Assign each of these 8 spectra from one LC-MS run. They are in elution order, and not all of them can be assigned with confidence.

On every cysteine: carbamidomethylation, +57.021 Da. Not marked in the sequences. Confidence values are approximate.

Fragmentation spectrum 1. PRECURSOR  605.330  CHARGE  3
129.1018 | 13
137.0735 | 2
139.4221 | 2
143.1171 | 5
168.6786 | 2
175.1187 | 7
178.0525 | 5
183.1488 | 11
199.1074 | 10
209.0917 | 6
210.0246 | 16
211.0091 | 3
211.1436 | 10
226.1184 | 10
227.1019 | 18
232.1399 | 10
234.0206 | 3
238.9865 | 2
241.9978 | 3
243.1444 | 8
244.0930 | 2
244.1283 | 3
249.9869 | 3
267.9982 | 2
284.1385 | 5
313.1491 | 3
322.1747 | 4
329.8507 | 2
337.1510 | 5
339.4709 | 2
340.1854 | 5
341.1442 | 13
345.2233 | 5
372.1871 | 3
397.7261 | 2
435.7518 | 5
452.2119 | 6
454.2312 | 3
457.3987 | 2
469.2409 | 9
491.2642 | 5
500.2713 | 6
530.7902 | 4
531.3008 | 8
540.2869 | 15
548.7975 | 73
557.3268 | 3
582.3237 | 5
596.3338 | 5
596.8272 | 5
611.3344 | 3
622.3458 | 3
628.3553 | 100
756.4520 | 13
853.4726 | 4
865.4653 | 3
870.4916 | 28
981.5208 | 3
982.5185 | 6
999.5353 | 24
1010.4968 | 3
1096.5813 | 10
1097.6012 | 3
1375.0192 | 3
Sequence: unknown

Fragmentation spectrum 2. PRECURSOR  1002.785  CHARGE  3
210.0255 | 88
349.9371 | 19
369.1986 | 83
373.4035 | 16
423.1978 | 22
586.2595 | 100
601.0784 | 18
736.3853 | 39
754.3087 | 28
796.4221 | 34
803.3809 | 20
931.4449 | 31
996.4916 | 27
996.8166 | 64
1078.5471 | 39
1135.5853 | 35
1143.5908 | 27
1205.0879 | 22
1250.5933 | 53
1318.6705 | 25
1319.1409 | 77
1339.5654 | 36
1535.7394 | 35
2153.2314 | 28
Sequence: HADVYPGSSYFDVDTTN(deam)GPNAGQYTSLK via the M+1 peak, 90%
Modified residues: deamidation on N17
Calculated mass: 3004.3363 Da
Fragment annotation: 796.4221 y7, 1078.5471 y10 +PNA, 1135.5853 y11 +G, 1250.5933 y12 +N(deam), 423.1978 b4, 586.2595 b5 +Y, 1339.5654 b12

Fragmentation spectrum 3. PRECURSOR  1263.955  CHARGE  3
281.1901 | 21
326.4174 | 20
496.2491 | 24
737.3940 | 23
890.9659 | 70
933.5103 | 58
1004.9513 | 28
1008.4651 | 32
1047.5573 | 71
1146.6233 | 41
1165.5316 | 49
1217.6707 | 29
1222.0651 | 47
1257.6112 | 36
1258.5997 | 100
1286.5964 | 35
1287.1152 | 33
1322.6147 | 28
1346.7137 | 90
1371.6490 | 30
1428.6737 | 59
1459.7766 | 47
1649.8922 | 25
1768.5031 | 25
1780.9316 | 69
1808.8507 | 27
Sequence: STMTMRN(deam)GKPMDTELLSNPSHLEAVNPVLQGYTR via the M+1 peak, 85%; or STMTMRNGKPMDTELLSN(deam)PSHLEAVNPVLQGYTR via the M+1 peak, 5%
Modified residues: deamidation on N7
Calculated mass: 3787.8332 Da
Fragment annotation under the best match: 496.2491 y4, 737.3940 y6 +LQ, 933.5103 y8 +PV, 1047.5573 y9 +N, 1146.6233 y10 +V, 1217.6707 y11 +A, 1346.7137 y12 +E, 1459.7766 y13 +L, 1780.9316 y16 +PSH, 890.9659 y16 2+, 1008.4651 b9, 1004.9513 b18 2+, 1165.5316 b21 2+ +PSH, 1222.0651 b22 2+ +L, 1286.5964 b23 2+ +E, 1371.6490 b25 2+ +AV, 1428.6737 b26 2+ +N, 1257.6112 precursor-H2O 3+

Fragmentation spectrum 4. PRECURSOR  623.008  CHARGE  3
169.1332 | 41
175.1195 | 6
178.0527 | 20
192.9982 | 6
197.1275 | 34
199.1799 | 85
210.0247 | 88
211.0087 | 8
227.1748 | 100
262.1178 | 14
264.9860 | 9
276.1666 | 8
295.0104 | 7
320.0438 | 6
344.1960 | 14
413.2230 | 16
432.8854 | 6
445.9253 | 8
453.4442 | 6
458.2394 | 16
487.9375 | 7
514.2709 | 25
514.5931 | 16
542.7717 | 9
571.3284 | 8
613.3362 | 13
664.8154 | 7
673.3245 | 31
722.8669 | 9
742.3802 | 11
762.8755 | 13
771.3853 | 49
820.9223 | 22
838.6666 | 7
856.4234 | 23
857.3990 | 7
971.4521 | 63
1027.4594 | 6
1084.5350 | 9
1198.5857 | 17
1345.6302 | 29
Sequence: IIVPVFNLN(deam)NEVTHTR, 85%; or IIVPVFNLNN(deam)EVTHTR, 10%
The site of the modification is ambiguous.
Modified residues: deamidation on N9
Calculated mass: 1865.9999 Da
Fragment annotation under the best match: 175.1195 y1 +R, 276.1666 y2 +T, 413.2230 y3 +H, 514.2709 y4 +T, 613.3362 y5 +V, 742.3802 y6 +E, 856.4234 y7 +N, 971.4521 y8 +N(deam), 1084.5350 y9 +L, 542.7717 y9 2+, 1198.5857 y10 +N, 1345.6302 y11 +F, 673.3245 y11 2+, 722.8669 y12 2+ +V, 771.3853 y13 2+ +P, 514.5931 y13 3+, 820.9223 y14 2+ +V, 227.1748 b2 +II, 664.8154 y11-NH3 2+, 762.8755 y13-NH3 2+, 199.1799 a2, 169.1332 internal VP-CO, 197.1275 internal VP, 262.1178 internal FN, 344.1960 internal PVF, 458.2394 internal PVFN

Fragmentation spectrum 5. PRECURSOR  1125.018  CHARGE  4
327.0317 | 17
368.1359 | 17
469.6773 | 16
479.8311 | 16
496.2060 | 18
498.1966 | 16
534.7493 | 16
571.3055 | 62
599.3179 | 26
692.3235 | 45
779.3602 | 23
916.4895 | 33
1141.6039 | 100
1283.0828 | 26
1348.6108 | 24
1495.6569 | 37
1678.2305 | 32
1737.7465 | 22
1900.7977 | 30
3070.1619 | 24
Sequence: MASSTQTPNELANRHEGETLEANTMFESYDPQAFVSDHIK via the M+1 peak, 60%
Fragment annotation: 599.3179 y5, 916.4895 y8 +AFV, 1141.6039 y10 +PQ, 571.3055 y10 2+, 1495.6569 b27 2+, 1678.2305 b30 2+ +SYD, 1283.0828 b24-H2O 2+, 1348.6108 b25-H2O 2+

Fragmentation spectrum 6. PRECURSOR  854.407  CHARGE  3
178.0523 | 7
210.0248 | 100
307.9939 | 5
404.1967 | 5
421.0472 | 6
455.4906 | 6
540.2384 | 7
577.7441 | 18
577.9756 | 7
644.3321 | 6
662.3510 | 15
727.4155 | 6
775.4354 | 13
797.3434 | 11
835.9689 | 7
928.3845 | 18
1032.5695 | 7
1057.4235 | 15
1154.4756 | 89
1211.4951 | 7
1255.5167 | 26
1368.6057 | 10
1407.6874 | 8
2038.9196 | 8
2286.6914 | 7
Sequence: GSKEFLLGSICITPEMQESYDR via the M+1 peak, 90%
Modified residues: only the fixed ones
Calculated mass: 2559.1985 Da
Fragment annotation: 540.2384 y4, 797.3434 y6 +QE, 928.3845 y7 +M, 1057.4235 y8 +E, 1154.4756 y9 +P, 577.7441 y9 2+, 1255.5167 y10 +T, 1368.6057 y11 +I, 662.3510 b6, 775.4354 b7 +L, 1032.5695 b10 +GSI, 644.3321 b6-H2O

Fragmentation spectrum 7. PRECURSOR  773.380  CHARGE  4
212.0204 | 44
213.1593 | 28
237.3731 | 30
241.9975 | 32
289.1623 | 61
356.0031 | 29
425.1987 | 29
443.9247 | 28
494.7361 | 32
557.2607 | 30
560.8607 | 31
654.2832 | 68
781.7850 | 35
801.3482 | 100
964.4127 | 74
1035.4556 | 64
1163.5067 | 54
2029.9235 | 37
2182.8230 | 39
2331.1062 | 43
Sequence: VLPSQSLLGPLMEQSDTQGAAYFSYDNR via the M+3 peak, 90%
Modified residues: none
Calculated mass: 3086.4655 Da
Fragment annotation: 289.1623 y2 +NR, 654.2832 y5 +SYD, 801.3482 y6 +F, 964.4127 y7 +Y, 1035.4556 y8 +A, 1163.5067 y10 +GA, 213.1593 b2 +VL

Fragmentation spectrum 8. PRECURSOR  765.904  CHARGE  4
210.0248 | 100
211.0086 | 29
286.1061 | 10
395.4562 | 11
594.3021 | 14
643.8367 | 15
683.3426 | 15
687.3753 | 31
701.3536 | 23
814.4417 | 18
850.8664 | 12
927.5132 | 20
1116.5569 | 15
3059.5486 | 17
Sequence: LRDSGATILTSDTVEITVAGSDAVPEKASR via the M+1 peak, 60%
Fragment annotation: 687.3753 y6, 1116.5569 y11, 594.3021 y12 2+ +A, 643.8367 y13 2+ +V, 701.3536 b7, 814.4417 b8 +I, 927.5132 b9 +L, 683.3426 b7-H2O

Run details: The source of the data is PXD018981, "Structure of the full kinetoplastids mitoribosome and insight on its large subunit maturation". Species listed for the study: Leishmania tarentolae and Trypanosoma cruzi cruzi. enzyme=trypsin. Mass spectrometer: Q Exactive.